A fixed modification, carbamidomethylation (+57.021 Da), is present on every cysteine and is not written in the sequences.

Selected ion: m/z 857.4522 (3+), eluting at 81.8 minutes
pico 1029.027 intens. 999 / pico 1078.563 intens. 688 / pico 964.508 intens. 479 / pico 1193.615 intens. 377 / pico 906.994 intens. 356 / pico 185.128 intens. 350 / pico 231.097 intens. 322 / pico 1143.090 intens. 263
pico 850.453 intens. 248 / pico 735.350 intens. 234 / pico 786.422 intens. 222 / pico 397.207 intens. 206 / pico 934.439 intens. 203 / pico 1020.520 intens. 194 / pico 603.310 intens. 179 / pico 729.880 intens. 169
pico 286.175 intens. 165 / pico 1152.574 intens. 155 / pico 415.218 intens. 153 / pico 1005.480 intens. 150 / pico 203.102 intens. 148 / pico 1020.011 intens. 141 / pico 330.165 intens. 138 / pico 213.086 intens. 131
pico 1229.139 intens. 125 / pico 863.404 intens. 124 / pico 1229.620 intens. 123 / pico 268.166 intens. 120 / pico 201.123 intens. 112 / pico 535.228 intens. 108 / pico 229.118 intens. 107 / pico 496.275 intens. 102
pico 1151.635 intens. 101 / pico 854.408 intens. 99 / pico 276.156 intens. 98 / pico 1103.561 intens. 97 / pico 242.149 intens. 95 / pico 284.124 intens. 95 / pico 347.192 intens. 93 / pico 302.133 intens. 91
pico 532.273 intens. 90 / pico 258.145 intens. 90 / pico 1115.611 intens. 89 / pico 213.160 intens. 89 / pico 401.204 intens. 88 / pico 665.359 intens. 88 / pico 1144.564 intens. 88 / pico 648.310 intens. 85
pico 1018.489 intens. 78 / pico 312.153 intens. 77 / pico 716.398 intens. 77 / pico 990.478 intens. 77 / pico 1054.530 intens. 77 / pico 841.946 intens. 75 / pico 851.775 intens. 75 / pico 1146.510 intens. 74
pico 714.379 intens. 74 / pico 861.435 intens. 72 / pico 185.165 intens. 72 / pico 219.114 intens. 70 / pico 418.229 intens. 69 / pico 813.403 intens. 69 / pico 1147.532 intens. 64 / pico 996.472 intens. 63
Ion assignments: 276.156 [y2]; 347.192 [y3]; 418.229 [y4]; 532.273 [y5]; 603.310 [y6]; 716.398 [y7]; 1115.611 [y11]; 665.359 [y13 2+]; 729.880 [y14 2+]; 786.422 [y15 2+]; 850.453 [y16 2+]; 906.994 [y17 2+]; 964.508 [y18 2+]; 1029.027 [y19 2+]; 1078.563 [y20 2+]; 1143.090 [y21 2+]; 1193.615 [y22 2+]; 1229.139 [y23 2+]; 185.128 [b2]; 286.175 [b3]; 415.218 [b4]; 258.145 [y2-H2O]; 330.165 [y3-NH3]; 401.204 [y4-NH3]; 1020.520 [y19-NH3 2+]; 268.166 [b3-H2O]; 397.207 [b4-H2O]; 496.275 [b5-H2O]; 1103.561 [b21-H2O 2+]; 851.775 [parent-NH3 3+]; 201.123 [int EV-CO]; 203.102 [int TE-CO]; 213.086 [int TE-H2O]; 229.118 [int EV]; 231.097 [int TE]; 242.149 [int LQ]; 284.124 [int ATE-H2O]; 302.133 [int ATE]
Candidate peptides:
  LATEVEDLQLEVDRATAIANAAEK (near certain, 99%)
Modifications: none
Molecular formula: C109H184N30O41
Theoretical neutral mass: 2569.3235 Da
Precursor mass error: +4.4 ppm
Bonds covered: 18 of 23
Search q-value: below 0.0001
Observed mass: 2569.335 Da
Order not shown by the fragments: V12-D13, R14-A17, E23-K24

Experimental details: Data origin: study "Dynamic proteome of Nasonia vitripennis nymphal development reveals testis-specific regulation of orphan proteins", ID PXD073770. Biological source: Nasonia vitripennis. Proteins were proteolysed with trypsin. Mass spectrometer used: Q Exactive HF.